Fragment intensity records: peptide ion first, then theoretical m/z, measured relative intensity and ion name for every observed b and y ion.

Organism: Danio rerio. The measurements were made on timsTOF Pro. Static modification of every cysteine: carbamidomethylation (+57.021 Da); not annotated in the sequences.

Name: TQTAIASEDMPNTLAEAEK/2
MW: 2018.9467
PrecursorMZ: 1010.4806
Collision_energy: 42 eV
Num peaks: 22
230.114 45 b2
276.155 19 y2
331.161 46 b3
347.193 44 y3
402.198 57 b4
476.235 39 y4
515.282 100 b5
547.272 40 y5
586.320 21 b6
660.356 49 y6
673.352 15 b7
761.404 32 y7
802.394 15 b8
875.447 20 y8
917.421 7 b9
972.500 7 y9
1048.462 31 b10
1103.540 18 y10
1218.567 8 y11
1347.610 7 y12
1434.642 20 y13
1505.679 23 y14

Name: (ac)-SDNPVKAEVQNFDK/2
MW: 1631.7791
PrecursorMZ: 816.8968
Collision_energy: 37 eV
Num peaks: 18
262.140 55 y2
359.120 93 b3
409.208 73 y3
456.173 76 b4
523.251 90 y4
555.241 55 b5
651.310 65 y5
683.336 13 b6
750.378 56 y6
754.373 48 b7
879.421 28 y7
883.416 14 b8
950.458 35 y8
982.484 59 b9
1078.553 13 y9
1110.543 28 b10
1274.674 15 y11
1371.654 100 b12

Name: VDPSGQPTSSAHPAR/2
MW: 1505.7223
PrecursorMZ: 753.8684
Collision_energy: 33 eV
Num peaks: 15
246.156 35 y2
343.209 57 y3
456.209 68 b5
480.268 41 y4
551.305 26 y5
584.267 81 b6
638.337 100 y6
681.320 32 b7
725.369 35 y7
826.417 14 y8
923.469 87 y9
1051.528 16 y10
1108.549 39 y11
1164.528 14 b12
1195.581 13 y12

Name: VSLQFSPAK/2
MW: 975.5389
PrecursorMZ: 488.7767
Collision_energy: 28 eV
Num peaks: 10
218.150 40 y2
300.192 55 b3
315.203 60 y3
402.235 78 y4
549.303 41 y5
575.319 34 b5
662.351 50 b6
677.362 11 y6
790.446 100 y7
877.478 47 y8

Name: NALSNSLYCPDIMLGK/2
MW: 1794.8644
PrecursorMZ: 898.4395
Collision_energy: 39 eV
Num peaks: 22
204.134 20 y2
299.171 40 b3
317.218 25 y3
386.203 22 b4
448.259 47 y4
500.246 18 b5
561.343 19 y5
587.278 48 b6
676.370 5 y6
700.362 53 b7
773.423 100 y7
863.426 20 b8
933.453 67 y8
1023.456 3 b9
1096.517 41 y9
1120.509 11 b10
1209.601 25 y10
1235.536 3 b11
1296.633 14 y11
1348.620 8 b12
1410.676 15 y12
1497.708 16 y13

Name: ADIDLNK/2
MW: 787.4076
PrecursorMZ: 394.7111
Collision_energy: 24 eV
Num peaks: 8
261.156 49 y2
300.155 10 b3
374.240 47 y3
415.182 10 b4
489.267 100 y4
528.266 7 b5
602.351 65 y5
717.378 32 y6

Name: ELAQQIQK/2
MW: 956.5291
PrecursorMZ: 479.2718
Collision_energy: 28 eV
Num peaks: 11
243.134 65 b2
275.171 54 y2
314.171 21 b3
388.255 88 y3
442.230 6 b4
516.314 42 y4
570.288 13 b5
644.373 46 y5
683.372 18 b6
715.410 100 y6
828.494 10 y7

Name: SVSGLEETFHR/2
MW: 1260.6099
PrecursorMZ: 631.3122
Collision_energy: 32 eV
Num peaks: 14
274.140 29 b3
312.178 16 y2
331.161 21 b4
444.245 39 b5
459.246 46 y3
560.294 100 y4
573.288 7 b6
689.337 56 y5
702.330 6 b7
803.378 12 b8
818.379 93 y6
931.463 37 y7
988.485 47 y8
1075.517 37 y9

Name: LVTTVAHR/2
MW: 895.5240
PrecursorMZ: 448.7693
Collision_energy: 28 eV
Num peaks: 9
213.160 37 b2
312.178 4 y2
314.207 19 b3
383.215 68 y3
482.283 48 y4
583.331 100 y5
585.361 12 b6
684.379 49 y6
783.447 19 y7

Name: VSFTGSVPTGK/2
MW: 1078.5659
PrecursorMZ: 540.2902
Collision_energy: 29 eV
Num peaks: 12
305.182 24 y3
334.176 9 b3
402.235 38 y4
435.224 19 b4
492.245 19 b5
501.303 31 y5
579.277 8 b6
588.335 14 y6
645.357 25 y7
746.404 100 y8
893.473 12 y9
980.505 13 y10

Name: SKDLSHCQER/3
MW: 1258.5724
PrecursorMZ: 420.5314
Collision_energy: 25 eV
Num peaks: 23
216.134 4 b2
296.629 14 y4^2
304.162 8 y2
331.161 6 b3
334.672 5 b6^2
365.158 48 y5^2
408.674 43 y6^2
414.687 3 b7^2
432.220 37 y3
444.245 5 b4
465.217 24 y7^2
478.716 6 b8^2
522.730 60 y8^2
531.277 4 b5
543.238 1 b9^2
586.777 15 y9^2
592.251 100 y4
668.336 3 b6
729.310 30 y5
816.342 47 y6
828.367 2 b7
929.426 4 y7
1044.453 4 y8

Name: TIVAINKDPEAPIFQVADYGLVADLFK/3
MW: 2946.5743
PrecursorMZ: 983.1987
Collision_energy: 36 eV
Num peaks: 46
215.139 33 b2
294.181 87 y2
314.207 76 b3
385.245 82 b4
407.265 66 y3
498.329 48 b5
513.287 45 y9^2
522.292 100 y4
541.298 79 b10^2
576.817 78 b11^2
593.329 79 y5
612.372 40 b6
625.343 76 b12^2
655.853 70 y12^2
681.885 39 b13^2
692.398 40 y6
719.882 72 y13^2
740.466 43 b7
755.419 42 b14^2
793.417 73 y14^2
805.482 30 y7
819.448 88 b15^2
855.493 34 b8
862.503 73 y8
868.983 43 b16^2
898.485 81 y16^2
904.501 16 b17^2
952.546 52 b9
962.015 61 b18^2
1025.567 75 y9
1043.546 43 b19^2
1072.057 27 b20^2
1081.589 30 b10
1128.599 76 b21^2
1140.594 31 y10
1152.626 60 b11
1168.612 58 y21^2
1211.631 78 y11
1213.652 73 b23^2
1271.165 64 b24^2
1310.699 37 y12
1327.707 15 b25^2
1362.763 31 b13
1367.229 66 y25^2
1401.242 37 b26^2
1438.758 43 y13

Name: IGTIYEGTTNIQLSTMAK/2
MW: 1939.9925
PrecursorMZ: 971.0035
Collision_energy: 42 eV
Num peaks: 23
218.150 56 y2
272.160 55 b3
349.190 29 y3
385.245 61 b4
450.238 61 y4
537.270 55 y5
548.308 61 b5
650.354 85 y6
677.350 100 b6
734.372 31 b7
778.413 48 y7
835.420 36 b8
891.497 13 y8
936.467 64 b9
1005.540 28 y9
1050.510 12 b10
1106.587 15 y10
1163.594 15 b11
1207.635 12 y11
1264.657 40 y12
1393.699 28 y13
1404.737 12 b13
1556.762 13 y14

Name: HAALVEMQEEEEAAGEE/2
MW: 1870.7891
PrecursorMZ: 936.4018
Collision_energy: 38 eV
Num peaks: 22
209.103 40 b2
277.103 10 y2
280.140 46 b3
334.124 52 y3
393.224 63 b4
405.162 87 y4
476.199 100 y5
492.293 47 b5
605.241 67 y6
621.336 86 b6
734.284 68 y7
752.376 10 b7
863.326 11 y8
880.435 35 b8
992.369 47 y9
1009.477 75 b9
1120.428 14 y10
1138.520 34 b10
1267.562 27 b11
1396.605 53 b12
1538.679 10 b14
1595.701 11 b15